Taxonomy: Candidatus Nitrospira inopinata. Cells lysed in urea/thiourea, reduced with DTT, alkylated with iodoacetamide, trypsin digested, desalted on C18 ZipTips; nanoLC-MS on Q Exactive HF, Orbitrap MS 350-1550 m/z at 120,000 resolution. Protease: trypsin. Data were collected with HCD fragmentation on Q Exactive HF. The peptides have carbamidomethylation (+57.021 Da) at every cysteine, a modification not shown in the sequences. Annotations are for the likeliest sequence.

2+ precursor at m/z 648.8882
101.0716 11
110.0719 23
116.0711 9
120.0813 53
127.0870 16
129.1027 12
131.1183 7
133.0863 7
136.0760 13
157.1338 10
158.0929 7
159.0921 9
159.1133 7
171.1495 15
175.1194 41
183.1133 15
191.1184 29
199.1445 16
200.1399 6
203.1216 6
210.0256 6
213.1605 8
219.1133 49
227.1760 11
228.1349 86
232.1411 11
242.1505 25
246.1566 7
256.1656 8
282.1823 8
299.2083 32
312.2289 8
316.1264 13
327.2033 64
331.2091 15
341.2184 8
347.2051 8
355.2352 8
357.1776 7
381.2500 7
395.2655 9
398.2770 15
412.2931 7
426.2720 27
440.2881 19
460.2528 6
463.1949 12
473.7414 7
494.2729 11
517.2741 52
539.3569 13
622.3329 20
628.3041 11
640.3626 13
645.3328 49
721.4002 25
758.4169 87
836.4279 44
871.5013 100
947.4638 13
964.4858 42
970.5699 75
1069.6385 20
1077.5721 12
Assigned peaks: a2 101.0716, y1-NH3 158.0929, internal-VV-CO 171.1495, y1 175.1194, internal-VV 199.1445, a3 200.1399, internal-VL 213.1605, internal-LL 227.1760, b3 228.1349, y2 232.1411, internal-LQ 242.1505, internal-GVV 256.1656, a4 299.2083, internal-VVL 312.2289, b4 327.2033, y3 331.2091, internal-LLQ 355.2352, a5 398.2770, b5 426.2720, y4 460.2528, y5 517.2741, b6 539.3569, y6-NH3 628.3041, y6 645.3328, y7 758.4169, y8 871.5013, y9 970.5699, y10 1069.6385
Proposed peptide: AGVVVLLQGEVGR (99%)
Theoretical neutral mass: 1295.7561 Da
Explained intensity: 59%
Source protein: Large ribosomal subunit protein uL4 (rplD, A0A0S4KQI6)
Position in protein: 189-201
Organism: Candidatus Nitrospira
Residues the ladder does not order: A1-V3